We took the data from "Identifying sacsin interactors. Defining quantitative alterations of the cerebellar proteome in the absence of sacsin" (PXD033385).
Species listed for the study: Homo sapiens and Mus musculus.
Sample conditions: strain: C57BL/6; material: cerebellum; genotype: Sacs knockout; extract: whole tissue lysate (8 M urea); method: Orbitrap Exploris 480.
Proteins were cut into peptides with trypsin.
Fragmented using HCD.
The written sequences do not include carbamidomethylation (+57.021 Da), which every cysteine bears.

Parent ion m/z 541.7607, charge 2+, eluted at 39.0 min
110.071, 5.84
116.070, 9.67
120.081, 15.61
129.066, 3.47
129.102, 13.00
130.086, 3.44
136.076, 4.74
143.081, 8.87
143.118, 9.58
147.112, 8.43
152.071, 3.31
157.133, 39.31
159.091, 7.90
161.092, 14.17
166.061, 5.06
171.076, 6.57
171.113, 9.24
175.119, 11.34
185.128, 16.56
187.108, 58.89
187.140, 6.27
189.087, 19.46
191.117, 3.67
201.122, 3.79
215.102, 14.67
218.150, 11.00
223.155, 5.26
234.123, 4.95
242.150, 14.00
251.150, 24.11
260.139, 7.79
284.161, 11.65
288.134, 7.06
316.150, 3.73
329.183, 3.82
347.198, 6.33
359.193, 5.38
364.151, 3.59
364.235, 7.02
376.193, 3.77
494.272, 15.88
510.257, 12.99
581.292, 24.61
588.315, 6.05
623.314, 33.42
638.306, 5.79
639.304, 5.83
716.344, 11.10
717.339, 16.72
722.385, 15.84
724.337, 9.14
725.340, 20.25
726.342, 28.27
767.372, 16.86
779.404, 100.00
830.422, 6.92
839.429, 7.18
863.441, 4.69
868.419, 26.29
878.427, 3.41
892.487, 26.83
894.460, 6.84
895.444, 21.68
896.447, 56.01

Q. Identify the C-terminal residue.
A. K = lysine.

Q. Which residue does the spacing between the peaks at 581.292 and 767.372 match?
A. gap=186.080; residue=tryptophan (W); residue mass=186.079

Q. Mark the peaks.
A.
ion	m/z
y1	147.112
y2	218.150
y4	510.257
y5	581.292
y6	767.372
y7	868.419
b2	215.102
b3	316.150
y1-H2O	129.102
y1-NH3	130.086
y2-NH3	201.122
y3-H2O	329.183
a2	187.108
int. AYE	364.151
imm. Y	136.076
imm. W	159.091

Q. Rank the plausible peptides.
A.
1. DVTWAYEAK (99%)

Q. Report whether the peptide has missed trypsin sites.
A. None.